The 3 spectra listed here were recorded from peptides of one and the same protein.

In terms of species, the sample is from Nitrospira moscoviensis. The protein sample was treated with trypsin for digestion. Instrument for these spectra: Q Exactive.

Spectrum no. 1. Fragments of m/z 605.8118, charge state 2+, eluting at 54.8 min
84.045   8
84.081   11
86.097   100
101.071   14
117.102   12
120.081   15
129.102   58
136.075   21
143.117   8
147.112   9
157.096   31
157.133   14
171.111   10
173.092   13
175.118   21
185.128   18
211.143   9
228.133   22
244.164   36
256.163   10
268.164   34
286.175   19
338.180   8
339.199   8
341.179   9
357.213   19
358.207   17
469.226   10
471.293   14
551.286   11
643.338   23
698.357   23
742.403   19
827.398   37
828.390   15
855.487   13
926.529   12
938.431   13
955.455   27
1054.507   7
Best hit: GVVQEFNVYR
Certainty: 99%
Annotated peaks: {"a2": 129.102, "y6": 827.398, "b2": 157.096, "y7": 955.455, "y5": 698.357, "y1": 175.118, "Y immonium": 136.075, "F immonium": 120.081, "Q immonium": 101.071, "y7-NH3": 938.431, "y4": 551.286, "b3": 256.163, "y7-H2O 2+": 469.226, "y2": 338.180, "E-H2O immonium": 84.045}
Likely interfering peptide: ATIALVGDINPK [z=2] - y1 147.112, b2 173.092, y2 244.164, b3 286.175, b4 357.213, y3 358.207, y4 471.293, y6 643.338, y7 742.403, y8 855.487, y9 926.529

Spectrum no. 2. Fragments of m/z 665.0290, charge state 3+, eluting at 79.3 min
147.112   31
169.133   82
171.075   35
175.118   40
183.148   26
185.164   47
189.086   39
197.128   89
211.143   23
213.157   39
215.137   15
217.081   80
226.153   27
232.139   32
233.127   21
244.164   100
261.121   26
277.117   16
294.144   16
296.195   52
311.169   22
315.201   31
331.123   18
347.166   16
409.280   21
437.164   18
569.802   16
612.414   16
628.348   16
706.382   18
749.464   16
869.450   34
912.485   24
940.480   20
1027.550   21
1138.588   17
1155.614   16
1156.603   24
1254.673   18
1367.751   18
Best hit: TDNPVVLVQDYHLALAPK
Certainty: 99%
Annotated peaks: {"y2": 244.164, "b2": 217.081, "int PVV": 296.195, "a2": 189.086, "y1": 147.112, "y3": 315.201, "y2-H2O": 226.153, "int NPV": 311.169, "y9": 1027.550, "int PVVL": 409.280, "y11": 1254.673, "b3": 331.123, "y12": 1367.751, "y10-NH3": 1138.588, "y7": 749.464, "y10-NH3 2+": 569.802, "y10": 1155.614}

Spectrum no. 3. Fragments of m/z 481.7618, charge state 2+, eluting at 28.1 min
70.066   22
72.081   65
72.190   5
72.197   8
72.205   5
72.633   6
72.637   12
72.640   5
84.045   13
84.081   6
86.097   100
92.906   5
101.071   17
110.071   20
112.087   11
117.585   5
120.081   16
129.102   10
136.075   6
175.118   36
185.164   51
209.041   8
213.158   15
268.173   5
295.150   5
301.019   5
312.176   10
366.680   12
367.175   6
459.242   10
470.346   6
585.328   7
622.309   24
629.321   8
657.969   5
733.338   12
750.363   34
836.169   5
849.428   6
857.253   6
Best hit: LVQYFHR
Certainty: 99%
Annotated peaks: {"L/I immonium": 86.097, "V immonium": 72.081, "a2": 185.164, "y1": 175.118, "y5": 750.363, "y4": 622.309, "H immonium": 110.071, "Q immonium": 101.071, "F immonium": 120.081, "b2": 213.158, "Q-NH3 immonium": 84.045, "y5-NH3": 733.338, "R-NH3 immonium": 112.087, "y2": 312.176, "y3": 459.242, "Y immonium": 136.075, "y5-NH3 2+": 367.175, "y6": 849.428, "y2-NH3": 295.150}

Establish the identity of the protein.
Alpha,alpha-trehalose-phosphate synthase (UDP-forming) (NITMOv2_2494, A0A0K2GE99).

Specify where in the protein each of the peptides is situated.
LVQYFHR (65-71), TDNPVVLVQDYHLALAPK (391-408), GVVQEFNVYR (705-714).

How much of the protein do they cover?
Together they cover 35 out of 749 residues (5%).